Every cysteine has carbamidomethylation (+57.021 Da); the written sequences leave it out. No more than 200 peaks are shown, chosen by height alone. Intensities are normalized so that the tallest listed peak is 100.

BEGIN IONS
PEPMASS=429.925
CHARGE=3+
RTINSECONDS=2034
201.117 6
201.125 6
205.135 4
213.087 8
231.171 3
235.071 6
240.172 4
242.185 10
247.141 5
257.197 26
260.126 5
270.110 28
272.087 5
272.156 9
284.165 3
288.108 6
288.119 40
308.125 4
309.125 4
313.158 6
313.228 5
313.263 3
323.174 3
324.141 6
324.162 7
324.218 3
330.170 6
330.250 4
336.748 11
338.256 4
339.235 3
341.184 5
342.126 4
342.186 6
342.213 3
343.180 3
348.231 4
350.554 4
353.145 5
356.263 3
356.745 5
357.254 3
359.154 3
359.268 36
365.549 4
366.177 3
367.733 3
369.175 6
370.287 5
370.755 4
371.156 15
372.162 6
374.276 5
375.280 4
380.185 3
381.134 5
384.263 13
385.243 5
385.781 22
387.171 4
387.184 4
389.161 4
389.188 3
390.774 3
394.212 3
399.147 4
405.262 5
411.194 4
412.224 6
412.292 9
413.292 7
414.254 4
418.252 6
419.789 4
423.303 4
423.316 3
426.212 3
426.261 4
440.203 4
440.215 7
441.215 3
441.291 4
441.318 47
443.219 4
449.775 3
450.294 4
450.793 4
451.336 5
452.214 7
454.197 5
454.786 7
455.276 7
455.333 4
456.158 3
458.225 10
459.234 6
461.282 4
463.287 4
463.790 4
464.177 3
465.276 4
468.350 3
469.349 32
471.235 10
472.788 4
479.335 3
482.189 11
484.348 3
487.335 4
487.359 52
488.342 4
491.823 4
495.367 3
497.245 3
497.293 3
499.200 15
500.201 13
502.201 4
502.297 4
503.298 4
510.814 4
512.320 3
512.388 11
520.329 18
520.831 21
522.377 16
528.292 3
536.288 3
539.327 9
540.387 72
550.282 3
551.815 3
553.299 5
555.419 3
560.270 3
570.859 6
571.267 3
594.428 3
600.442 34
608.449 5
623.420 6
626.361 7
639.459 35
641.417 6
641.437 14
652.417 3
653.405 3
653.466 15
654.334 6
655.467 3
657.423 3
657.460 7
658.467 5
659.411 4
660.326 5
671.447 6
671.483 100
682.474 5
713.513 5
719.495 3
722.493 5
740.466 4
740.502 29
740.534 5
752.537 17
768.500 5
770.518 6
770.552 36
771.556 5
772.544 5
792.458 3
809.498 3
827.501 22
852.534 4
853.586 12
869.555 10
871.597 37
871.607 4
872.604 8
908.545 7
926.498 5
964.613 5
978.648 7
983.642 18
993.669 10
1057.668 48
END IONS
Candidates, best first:
1. ETGETVAIKKVL | confident, 99%
Mods: none
Formula: C57H102N14O19
Bond coverage: 9 of 11
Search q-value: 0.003
Order not shown by the fragments: E1-T2, V11-L12
Labelled peaks: 213.087 = b(2)-H2O+; 231.171 = y(2)+; 260.126 = a(3)+; 270.110 = b(3)-H2O+; 288.119 = b(3)+; 359.268 = y(3)+; 385.243 = int. TVAI; 385.781 = y(7)++; 399.147 = b(4)-H2O+; 412.292 = int. VAIK; 441.318 = int. AIKK; 469.349 = y(4)-H2O+; 487.359 = y(4)+; 491.823 = y(9)-H2O++; 520.329 = y(10)-H2O++; 520.831 = y(10)-NH3++; 570.859 = y(11)-H2O++; 600.442 = y(5)+; 671.483 = y(6)+; 770.552 = y(7)+; 771.556 = y(7)+ isotope; 853.586 = y(8)-H2O+; 871.597 = y(8)+; 872.604 = y(8)+ isotope; 1057.668 = y(10)+

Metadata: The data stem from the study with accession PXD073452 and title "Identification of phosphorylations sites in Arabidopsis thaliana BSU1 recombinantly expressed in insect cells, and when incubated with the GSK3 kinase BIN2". The material is from Arabidopsis thaliana. Cleavage enzyme: chymotrypsin.